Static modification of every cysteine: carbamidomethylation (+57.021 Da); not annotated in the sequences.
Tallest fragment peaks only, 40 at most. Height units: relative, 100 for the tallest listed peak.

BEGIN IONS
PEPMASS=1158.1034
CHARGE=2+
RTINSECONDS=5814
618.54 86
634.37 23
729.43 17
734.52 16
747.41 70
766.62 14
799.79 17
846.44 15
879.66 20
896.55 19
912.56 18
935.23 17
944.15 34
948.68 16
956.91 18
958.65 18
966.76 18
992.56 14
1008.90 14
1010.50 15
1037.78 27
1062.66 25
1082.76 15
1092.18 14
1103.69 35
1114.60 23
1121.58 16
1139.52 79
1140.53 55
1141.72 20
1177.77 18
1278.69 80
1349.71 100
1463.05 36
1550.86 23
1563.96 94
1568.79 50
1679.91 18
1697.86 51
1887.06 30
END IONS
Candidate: EAVEPLITLATDDTVEPFLNK, probability 0.99
Modified residues: none
Chemical formula: C104H167N23O36
Intensity explained: 66%
Bond coverage: 11 of 20
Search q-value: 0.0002
Source protein: PBS lyase HEAT-like repeat protein (MXAN_1397, Q1DCG9)
Order taken from the database: E1-V3, P5-I7, D13-T14, P17-K21
Annotated peaks: 618.54 = y5; 729.43 = y6-18; 734.52 = b7-18; 747.41 = y6; 846.44 = y7; 935.23 = y17-18^2; 944.15 = y17^2; 948.68 = b9-18; 966.76 = b9; 1008.90 = y18^2; 1037.78 = b10; 1062.66 = y9; 1177.77 = y10; 1278.69 = y11; 1349.71 = y12; 1463.05 = y13; 1550.86 = b15-18; 1563.96 = y14; 1568.79 = b15; 1679.91 = b16-18; 1697.86 = b16; 1887.06 = y17

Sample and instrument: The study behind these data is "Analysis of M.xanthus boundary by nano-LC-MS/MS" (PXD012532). The sample was prepared from Myxococcus xanthus DK 1622. Conditions of this sample: strain: DK1622; material: colony cells from interaction zone; medium: CTT agar (1.5%); pairing: wild type with wild type (non-boundary); genotype: wild type. The digesting enzyme was trypsin. Instrument and fragmentation method: LTQ Orbitrap Velos, CID. MS2 resolution: low (0.5 m/z tolerance).